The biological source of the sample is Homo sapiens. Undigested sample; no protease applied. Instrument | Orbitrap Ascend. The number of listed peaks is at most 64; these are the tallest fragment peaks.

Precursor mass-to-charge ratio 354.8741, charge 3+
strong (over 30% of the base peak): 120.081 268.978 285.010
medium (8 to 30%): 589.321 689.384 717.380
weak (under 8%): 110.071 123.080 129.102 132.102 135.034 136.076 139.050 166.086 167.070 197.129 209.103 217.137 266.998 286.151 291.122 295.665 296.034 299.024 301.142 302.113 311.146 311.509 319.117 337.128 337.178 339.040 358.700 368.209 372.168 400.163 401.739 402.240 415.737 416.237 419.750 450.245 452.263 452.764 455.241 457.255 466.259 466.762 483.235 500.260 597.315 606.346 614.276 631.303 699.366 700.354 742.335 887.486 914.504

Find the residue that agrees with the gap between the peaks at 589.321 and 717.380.
For a gap of 128.059, the match is glutamine (Q), with residue mass 128.059.

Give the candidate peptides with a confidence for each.
1. REFRQITI 98%

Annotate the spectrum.
120.081: imm(F), 132.102: y1, 286.151: b2, 415.737: b6^2, 457.255: b7-18^2, 466.259: b7^2, 589.321: b4, 689.384: a5, 699.366: b5-18, 700.354: b5-17, 717.380: b5